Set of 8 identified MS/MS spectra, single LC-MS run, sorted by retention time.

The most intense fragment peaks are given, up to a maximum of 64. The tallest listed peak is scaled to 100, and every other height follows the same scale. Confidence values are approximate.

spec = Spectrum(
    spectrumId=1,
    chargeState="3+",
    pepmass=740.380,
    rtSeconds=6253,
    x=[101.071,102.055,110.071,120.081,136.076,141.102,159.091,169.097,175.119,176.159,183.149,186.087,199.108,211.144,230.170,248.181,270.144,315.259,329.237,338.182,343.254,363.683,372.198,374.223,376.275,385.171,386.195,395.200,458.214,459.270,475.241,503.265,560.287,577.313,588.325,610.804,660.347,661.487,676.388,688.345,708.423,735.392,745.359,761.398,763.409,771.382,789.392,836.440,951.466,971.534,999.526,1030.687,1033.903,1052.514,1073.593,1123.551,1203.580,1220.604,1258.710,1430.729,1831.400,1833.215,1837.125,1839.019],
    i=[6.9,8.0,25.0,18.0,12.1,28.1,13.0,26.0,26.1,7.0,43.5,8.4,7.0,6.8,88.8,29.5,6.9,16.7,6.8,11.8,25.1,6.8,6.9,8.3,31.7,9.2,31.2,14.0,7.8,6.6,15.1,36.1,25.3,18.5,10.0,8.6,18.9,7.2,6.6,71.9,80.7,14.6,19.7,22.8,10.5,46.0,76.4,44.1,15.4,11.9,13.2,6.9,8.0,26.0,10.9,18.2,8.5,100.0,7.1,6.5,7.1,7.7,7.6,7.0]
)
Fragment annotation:
  175.119 y1
  338.182 y2
  475.241 y3
  588.325 y4
  735.392 y5
  836.440 y6
  951.466 y7
  1052.514 y8
  1123.551 y9
  1220.604 y10
  610.804 y10(2+)
  1430.729 y12
  374.223 b2
  503.265 b3
  560.287 b4
  688.345 b5
  789.392 b6
  999.526 b8
  458.214 y3-NH3
  1203.580 y10-NH3
  771.382 b6-H2O
  660.347 a5
  761.398 a6
  971.534 a8
  141.102 internal PA-CO
  169.097 internal PA
  183.149 internal PI-CO
  186.087 internal GQ
  199.108 internal TP
  211.144 internal PI
  270.144 internal PAT
  385.171 internal PATD
  101.071 immonium Q
  102.055 immonium E
  110.071 immonium H
  120.081 immonium F
  136.076 immonium Y
  230.170 whole tag
Best hit: (tmt)-SGEGQTPIPATDTFLHYR
Est. probability: 99%
Modified residues: a TMT 6/10/11-plex tag on the N-terminus
Formula: C96[13C]4H152N25[15N]O31
Calculated mass: 2218.1221 Da
Protein: Ral guanine nucleotide dissociation stimulator-like 3 (Rgl3, Q3UYI5)

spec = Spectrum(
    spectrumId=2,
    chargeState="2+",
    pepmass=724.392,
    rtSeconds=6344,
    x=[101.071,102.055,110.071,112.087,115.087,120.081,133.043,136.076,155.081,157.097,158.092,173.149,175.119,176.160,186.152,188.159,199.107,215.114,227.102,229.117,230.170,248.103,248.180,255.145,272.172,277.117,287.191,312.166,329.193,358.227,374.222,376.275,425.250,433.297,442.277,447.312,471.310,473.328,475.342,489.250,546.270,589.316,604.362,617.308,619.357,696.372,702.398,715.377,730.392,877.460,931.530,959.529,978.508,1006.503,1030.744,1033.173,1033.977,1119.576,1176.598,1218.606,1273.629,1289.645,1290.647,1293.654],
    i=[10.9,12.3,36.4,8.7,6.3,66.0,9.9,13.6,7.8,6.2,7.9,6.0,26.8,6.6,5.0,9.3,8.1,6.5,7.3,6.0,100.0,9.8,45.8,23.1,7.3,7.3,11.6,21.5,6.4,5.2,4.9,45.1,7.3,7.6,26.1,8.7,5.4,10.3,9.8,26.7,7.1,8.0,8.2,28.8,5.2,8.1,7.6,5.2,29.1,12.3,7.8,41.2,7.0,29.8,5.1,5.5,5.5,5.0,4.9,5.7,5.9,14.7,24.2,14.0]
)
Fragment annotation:
  175.119 y1
  272.172 y2
  329.193 y3
  442.277 y4
  959.529 y9
  287.191 b1
  374.222 b2
  489.250 b3
  546.270 b4
  617.308 b5
  730.392 b6
  877.460 b7
  1006.503 b8
  1119.576 b9
  1176.598 b10
  158.092 y1-NH3
  255.145 y2-NH3
  312.166 y3-NH3
  425.250 y4-NH3
  589.316 a5
  702.398 a6
  978.508 a8
  715.377 p-H2O(2+)
  155.081 internal GP
  277.117 internal FE
  102.055 immonium E
  112.087 immonium R-NH3
  120.081 immonium F
  230.170 whole tag
Best hit: (tmt)-GSDGAIFELGPR
Est. probability: 99%
Modified residues: a TMT 6/10/11-plex tag on the N-terminus
Formula: C61[13C]4H103N16[15N]O20
Calculated mass: 1446.7670 Da
Protein: Protoporphyrinogen oxidase (Ppox, P51175)

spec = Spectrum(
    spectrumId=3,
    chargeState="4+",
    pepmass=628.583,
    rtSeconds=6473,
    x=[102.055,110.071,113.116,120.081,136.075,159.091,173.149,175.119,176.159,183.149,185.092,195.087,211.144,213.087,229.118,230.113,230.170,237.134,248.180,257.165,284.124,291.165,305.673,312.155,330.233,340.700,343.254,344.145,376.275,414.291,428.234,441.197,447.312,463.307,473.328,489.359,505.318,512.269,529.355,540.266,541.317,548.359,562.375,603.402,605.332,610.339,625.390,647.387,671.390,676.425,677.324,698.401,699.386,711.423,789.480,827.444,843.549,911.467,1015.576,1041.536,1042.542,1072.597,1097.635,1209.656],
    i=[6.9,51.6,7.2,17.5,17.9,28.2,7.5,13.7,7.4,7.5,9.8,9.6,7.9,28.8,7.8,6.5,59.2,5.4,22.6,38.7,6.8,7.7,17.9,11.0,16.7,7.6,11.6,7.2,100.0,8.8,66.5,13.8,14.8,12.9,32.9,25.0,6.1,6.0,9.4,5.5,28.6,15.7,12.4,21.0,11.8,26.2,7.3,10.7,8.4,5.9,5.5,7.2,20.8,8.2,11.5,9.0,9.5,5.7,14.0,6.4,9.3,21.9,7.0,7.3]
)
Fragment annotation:
  376.275 y1
  489.359 y2
  603.402 y3
  789.480 y4
  1015.576 y6
  1072.597 y7
  1209.656 y8
  605.332 y8(2+)
  428.234 b2-CH4SO
  541.317 b3-CH4SO
  699.386 b5-CH4SO
  911.467 b7-CH4SO
  284.124 internal APD
  312.155 internal PDV
  344.145 internal DVE
  441.197 internal PDVE
  540.266 internal PDVEV
  677.324 internal PDVEVH
  102.055 immonium E
  110.071 immonium H
  159.091 immonium W
  230.170 whole tag
Best hit: (tmt)-M(ox)DISAPDVEVHGPEWNLK(tmt)
Est. probability: 90%
Modified residues: a TMT 6/10/11-plex tag on the N-terminus, oxidation on M1 and a TMT 6/10/11-plex tag on K18
Formula: C106[13C]8H177N25[15N]2O34S
Calculated mass: 2510.2881 Da
Protein: AHNAK nucleoprotein (Ahnak, E9Q616)

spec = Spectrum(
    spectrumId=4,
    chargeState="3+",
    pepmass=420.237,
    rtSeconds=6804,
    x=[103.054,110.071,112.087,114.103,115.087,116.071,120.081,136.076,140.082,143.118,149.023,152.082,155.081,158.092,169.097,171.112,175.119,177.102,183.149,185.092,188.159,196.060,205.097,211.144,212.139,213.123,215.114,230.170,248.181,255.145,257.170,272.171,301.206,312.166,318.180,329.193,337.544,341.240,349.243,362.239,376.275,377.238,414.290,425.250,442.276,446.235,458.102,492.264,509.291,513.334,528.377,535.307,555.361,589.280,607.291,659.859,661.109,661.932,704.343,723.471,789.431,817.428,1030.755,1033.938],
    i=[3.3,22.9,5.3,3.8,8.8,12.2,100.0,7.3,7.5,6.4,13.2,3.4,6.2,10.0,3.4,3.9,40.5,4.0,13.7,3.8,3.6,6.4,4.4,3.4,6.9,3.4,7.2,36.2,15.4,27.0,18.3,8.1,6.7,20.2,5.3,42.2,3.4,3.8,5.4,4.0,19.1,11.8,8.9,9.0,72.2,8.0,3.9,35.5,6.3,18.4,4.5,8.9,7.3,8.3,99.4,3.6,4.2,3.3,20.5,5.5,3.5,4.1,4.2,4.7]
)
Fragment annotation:
  175.119 y1
  272.171 y2
  329.193 y3
  442.276 y4
  555.361 y5
  377.238 b1
  492.264 b2
  607.291 b3
  704.343 b4
  817.428 b5
  158.092 y1-NH3
  255.145 y2-NH3
  312.166 y3-NH3
  425.250 y4-NH3
  589.280 b3-H2O
  349.243 a1
  789.431 a5
  143.118 internal LG-CO
  155.081 internal GP
  171.112 internal LG
  183.149 internal PL-CO
  211.144 internal PL
  112.087 immonium R-NH3
  120.081 immonium F
  230.170 whole tag
Best hit: (tmt)-FDDPLLGPR
Est. probability: 99%
Modified residues: a TMT 6/10/11-plex tag on the N-terminus
Formula: C55[13C]4H92N13[15N]O16
Calculated mass: 1257.6920 Da
Protein: Leucine--tRNA ligase, cytoplasmic (Lars1, Q8BMJ2)

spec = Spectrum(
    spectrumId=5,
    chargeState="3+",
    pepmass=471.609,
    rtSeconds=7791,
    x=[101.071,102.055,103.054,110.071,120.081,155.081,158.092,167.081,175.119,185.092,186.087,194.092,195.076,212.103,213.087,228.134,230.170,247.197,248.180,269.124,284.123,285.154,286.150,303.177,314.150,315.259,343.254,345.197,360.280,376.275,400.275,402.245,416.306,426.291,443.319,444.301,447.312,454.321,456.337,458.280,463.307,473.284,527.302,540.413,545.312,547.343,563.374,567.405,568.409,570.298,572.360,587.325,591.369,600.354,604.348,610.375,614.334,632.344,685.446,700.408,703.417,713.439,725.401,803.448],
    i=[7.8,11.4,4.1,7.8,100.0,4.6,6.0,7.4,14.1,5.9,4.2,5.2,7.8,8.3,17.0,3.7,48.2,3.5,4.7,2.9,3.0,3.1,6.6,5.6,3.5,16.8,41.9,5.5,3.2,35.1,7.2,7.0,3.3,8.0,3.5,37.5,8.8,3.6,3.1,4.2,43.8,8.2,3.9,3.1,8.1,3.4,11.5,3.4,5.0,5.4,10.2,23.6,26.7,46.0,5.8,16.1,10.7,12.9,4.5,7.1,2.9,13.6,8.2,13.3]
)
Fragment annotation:
  376.275 y1
  463.307 y2
  610.375 y3
  725.401 y4
  343.254 b1
  444.301 b2
  591.369 b3
  803.448 b5
  426.291 b2-H2O
  315.259 a1
  416.306 a2
  563.374 a3
  185.092 internal PD-CO
  213.087 internal PD
  120.081 immonium F
  230.170 whole tag
Best hit: (tmt)-ITFPDFSK(tmt)
Est. probability: 99%
Modified residues: a TMT 6/10/11-plex tag on the N-terminus and a TMT 6/10/11-plex tag on K8
Formula: C62[13C]8H107N11[15N]2O17
Calculated mass: 1411.8117 Da
Protein: Rhophilin-2 (Rhpn2, Q8BWR8)
Another precursor seems to contribute: (tmt)-IQELINAVQR (3+, m/z 471.62): y1 175.119, y2 303.177, y3 402.245, y4 473.284, y5 587.325, b3 600.354, y6 700.408, b4 713.439

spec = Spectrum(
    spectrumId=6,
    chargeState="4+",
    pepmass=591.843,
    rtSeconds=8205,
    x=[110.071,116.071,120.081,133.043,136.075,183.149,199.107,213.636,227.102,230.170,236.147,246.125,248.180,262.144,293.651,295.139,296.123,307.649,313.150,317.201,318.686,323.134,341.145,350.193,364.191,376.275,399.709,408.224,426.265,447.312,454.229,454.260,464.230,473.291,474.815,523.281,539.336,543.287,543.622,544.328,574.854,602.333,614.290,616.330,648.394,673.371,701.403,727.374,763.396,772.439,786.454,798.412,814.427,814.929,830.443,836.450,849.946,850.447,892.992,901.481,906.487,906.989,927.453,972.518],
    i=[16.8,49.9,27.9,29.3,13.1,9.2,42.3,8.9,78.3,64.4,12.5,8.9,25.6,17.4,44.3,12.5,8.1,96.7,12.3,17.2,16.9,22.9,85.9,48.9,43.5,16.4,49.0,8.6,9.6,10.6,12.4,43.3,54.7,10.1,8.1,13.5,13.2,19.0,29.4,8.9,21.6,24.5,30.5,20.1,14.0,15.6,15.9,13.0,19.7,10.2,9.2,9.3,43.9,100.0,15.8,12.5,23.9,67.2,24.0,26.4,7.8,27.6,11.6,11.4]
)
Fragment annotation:
  376.275 y1
  474.815 y4(2+)
  539.336 y5(2+)
  574.854 y6(2+)
  616.330 b3
  763.396 b4
  120.081 immonium F
  230.170 whole tag
Best hit: (tmt)-WEAFVSGPLAETNK(tmt)K(tmt)
Est. probability: 90%
Modified residues: a TMT 6/10/11-plex tag on the N-terminus, a TMT 6/10/11-plex tag on K14 and a TMT 6/10/11-plex tag on K15
Formula: C101[13C]12H177N22[15N]3O29
Calculated mass: 2363.3458 Da
Protein: Serine/threonine-protein phosphatase 6 regulatory subunit 1 (Ppp6r1, Q7TSI3)

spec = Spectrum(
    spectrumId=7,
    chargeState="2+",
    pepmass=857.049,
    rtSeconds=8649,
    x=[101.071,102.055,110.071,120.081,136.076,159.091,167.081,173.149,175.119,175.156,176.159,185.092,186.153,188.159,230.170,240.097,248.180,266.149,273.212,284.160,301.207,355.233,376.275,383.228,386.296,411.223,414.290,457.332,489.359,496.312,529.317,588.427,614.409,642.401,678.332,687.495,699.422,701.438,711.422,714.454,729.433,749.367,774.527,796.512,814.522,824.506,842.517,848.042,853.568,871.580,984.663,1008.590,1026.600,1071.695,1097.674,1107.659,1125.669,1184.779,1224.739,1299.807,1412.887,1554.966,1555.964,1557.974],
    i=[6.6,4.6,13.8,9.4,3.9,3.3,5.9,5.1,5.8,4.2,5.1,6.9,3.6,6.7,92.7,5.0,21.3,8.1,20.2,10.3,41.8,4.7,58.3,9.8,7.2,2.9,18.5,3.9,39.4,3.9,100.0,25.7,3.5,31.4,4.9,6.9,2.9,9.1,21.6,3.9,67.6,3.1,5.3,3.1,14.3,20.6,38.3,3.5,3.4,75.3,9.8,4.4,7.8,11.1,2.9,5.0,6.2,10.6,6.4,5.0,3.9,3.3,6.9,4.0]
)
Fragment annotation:
  376.275 y1
  489.359 y2
  588.427 y3
  687.495 y4
  774.527 y5
  871.580 y6
  984.663 y7
  1071.695 y8
  1184.779 y9
  1299.807 y10
  1412.887 y11
  301.207 b1
  414.290 b2
  529.317 b3
  642.401 b4
  729.433 b5
  842.517 b6
  1026.600 b8
  1125.669 b9
  1224.739 b10
  853.568 y6-H2O
  711.422 b5-H2O
  824.506 b6-H2O
  1008.590 b8-H2O
  1107.659 b9-H2O
  273.212 a1
  386.296 a2
  614.409 a4
  701.438 a5
  814.522 a6
  1097.674 a9
  848.042 p-H2O(2+)
  167.081 internal PS-H2O
  185.092 internal PS
  266.149 internal PSV-H2O
  284.160 internal PSV
  383.228 internal PSVV
  496.312 internal PSVVL
  230.170 whole tag
Best hit: (tmt)-ALDLSLPSVVLK(tmt)
Est. probability: 99%
Modified residues: a TMT 6/10/11-plex tag on the N-terminus and a TMT 6/10/11-plex tag on K12
Formula: C74[13C]8H143N15[15N]2O21
Calculated mass: 1712.0854 Da
Protein: Tyrosine-protein phosphatase non-receptor type 13 (Ptpn13, Q64512)

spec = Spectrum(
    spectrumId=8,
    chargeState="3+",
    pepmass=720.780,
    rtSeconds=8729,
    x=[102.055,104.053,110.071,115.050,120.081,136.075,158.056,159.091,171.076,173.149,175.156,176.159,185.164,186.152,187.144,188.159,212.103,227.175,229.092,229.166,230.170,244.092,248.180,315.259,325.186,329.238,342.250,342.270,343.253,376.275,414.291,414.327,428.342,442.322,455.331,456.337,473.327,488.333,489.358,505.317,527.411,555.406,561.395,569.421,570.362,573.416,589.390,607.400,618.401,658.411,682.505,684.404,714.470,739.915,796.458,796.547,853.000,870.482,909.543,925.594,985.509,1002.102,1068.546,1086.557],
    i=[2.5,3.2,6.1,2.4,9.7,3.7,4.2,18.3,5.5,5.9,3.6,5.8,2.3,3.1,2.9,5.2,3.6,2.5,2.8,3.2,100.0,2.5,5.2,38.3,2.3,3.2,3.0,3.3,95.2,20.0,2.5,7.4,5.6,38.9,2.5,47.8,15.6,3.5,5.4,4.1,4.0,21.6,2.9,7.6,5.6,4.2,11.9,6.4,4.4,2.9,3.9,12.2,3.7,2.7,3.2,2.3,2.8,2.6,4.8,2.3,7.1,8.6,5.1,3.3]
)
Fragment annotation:
  376.275 y1
  505.317 y2
  618.401 y3
  488.333 y4(2+)
  739.915 y8(2+)
  796.458 y9(2+)
  853.000 y10(2+)
  909.543 y11(2+)
  343.253 b1
  456.337 b2
  569.421 b3
  682.505 b4
  796.547 b5
  925.594 b6
  315.259 a1
  428.342 a2
  102.055 immonium E
  104.053 immonium M
  230.170 whole tag
Best hit: (tmt)-ILLLNEMEK(tmt)LEK(tmt)
Est. probability: 99%
Modified residues: a TMT 6/10/11-plex tag on the N-terminus, a TMT 6/10/11-plex tag on K9 and a TMT 6/10/11-plex tag on K12
Formula: C90[13C]12H177N18[15N]3O26S
Calculated mass: 2159.3208 Da
Protein: Glycogen debranching enzyme (Agl, F8VPN4)

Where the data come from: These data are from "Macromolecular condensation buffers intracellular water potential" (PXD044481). Sample species: Mus musculus. Digest: trypsin. The instrument was Q Exactive, and the fragmentation method was HCD.